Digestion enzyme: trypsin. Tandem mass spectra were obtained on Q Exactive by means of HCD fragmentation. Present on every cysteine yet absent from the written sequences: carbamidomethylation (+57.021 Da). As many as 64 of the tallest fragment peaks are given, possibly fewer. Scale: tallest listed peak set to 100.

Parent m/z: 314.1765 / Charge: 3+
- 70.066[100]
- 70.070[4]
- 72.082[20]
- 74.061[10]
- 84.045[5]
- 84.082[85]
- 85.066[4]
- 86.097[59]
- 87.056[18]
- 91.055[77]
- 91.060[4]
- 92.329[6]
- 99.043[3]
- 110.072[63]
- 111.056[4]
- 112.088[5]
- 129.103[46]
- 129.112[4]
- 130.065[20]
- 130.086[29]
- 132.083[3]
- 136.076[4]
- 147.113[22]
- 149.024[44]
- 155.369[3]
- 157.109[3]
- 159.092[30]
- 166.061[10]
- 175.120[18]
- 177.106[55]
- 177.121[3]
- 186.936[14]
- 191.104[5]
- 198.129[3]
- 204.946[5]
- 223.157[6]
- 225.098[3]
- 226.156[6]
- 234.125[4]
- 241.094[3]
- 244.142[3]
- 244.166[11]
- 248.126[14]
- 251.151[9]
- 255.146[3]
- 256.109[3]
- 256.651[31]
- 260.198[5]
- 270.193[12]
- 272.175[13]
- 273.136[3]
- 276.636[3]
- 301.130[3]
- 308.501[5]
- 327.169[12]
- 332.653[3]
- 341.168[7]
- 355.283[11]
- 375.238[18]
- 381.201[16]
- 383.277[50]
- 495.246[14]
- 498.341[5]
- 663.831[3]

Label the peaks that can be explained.
  74.061 y1++
  84.082 imm K-NH3
  86.097 imm L/I
  87.056 imm N
  110.072 imm H
  112.088 imm R-NH3
  129.103 y1-H2O
  129.112 a1
  130.086 y1-NH3
  147.113 y1
  159.092 imm W
  191.104 b3++
  244.142 b2
  248.126 b4++
  260.198 y2
  308.501 p-NH3+++
  332.653 b5-NH3++
  341.168 b5++
  381.201 b3
  495.246 b4

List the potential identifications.
RSHNWLK
ID confidence: firm, 99%

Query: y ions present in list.
y1 and y2.

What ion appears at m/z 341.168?
That's b5++ at m/z 341.168, in other words the first 5 residues (RSHNW), charge 2+.

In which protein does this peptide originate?
DNA ligase 1 (Lig1, P37913), residues 736 to 742.

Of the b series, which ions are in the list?
b2, b3, b4 and b5.